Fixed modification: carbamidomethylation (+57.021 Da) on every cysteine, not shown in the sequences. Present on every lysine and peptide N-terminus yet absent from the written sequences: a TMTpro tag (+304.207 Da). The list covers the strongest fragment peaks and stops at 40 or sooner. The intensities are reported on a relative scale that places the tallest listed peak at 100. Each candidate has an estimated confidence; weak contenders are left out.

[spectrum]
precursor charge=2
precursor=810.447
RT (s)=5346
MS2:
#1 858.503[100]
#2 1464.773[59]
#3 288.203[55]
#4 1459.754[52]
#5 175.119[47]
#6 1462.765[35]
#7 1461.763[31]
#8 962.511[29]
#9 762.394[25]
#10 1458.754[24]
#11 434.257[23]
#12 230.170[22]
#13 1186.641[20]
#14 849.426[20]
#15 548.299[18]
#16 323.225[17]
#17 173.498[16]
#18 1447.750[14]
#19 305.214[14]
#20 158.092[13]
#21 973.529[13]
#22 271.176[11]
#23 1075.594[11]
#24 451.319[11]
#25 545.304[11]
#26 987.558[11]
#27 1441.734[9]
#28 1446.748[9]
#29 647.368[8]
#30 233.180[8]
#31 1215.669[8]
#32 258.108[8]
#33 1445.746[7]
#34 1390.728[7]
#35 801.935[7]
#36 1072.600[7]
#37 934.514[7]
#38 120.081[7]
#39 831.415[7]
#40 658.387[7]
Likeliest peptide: ENVDSLIQELR (99%)
Modified residues: only the fixed ones
Chemical formula: C63[13C]7H119N17[15N]2O24
Monoisotopic mass: 1618.8851 Da
Bonds covered: 9 of 10
Protein match: Vacuolar protein sorting-associated protein 45 (Vps45, O08700)
Measured neutral mass: 1618.879 Da
Stretches of unproven order: Q8-E9
Fragment matches:
mz,ion
158.092,y1-NH3
175.119,y1
258.108,internal QE
271.176,y2-NH3
288.203,y2
305.214,intact tag
434.257,b1
545.304,y4
548.299,b2
647.368,b3
658.387,y5
762.394,b4
801.935,p-NH3++
831.415,b5-H2O
849.426,b5
858.503,y7
934.514,a6
962.511,b6
973.529,y8
1072.600,y9
1075.594,b7
1186.641,y10

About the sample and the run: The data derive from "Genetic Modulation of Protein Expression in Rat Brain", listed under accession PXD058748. Sample source (organism): Rattus norvegicus. The protease here was trypsin. Instrument used: Orbitrap Fusion. Fragmentation used: HCD.